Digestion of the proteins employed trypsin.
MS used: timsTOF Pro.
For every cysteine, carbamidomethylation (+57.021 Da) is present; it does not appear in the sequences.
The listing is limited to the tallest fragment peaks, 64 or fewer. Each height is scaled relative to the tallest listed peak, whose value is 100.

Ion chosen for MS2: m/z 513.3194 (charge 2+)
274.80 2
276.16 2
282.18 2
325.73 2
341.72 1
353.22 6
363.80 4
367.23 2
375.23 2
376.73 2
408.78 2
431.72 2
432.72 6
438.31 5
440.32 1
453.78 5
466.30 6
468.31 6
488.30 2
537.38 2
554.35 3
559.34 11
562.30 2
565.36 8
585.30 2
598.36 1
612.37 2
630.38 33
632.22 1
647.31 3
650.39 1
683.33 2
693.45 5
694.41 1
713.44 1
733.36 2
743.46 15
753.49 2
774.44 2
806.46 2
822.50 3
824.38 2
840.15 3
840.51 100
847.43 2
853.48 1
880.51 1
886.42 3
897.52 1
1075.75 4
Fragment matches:
- 375.23: y3
- 488.30: y4
- 559.34: y5
- 630.38: y6
- 743.46: y7
- 840.51: y8
- 612.37: y6-H2O
- 822.50: y8-H2O
- 367.23: b8-NH3^2
- 353.22: internal PLAA
- 466.30: internal PLAAL
Potential peptides:
#1 GKPLAALVEK 0.99
Modified residues: none; Chemical formula: C47H84N12O13; Calculated monoisotopic mass: 1024.6281 Da; Mass error: -3.7 ppm; Explained intensity: 64%; Precursor neutral mass: 1024.624 Da; Order taken from the database: G1-K2, V8-K10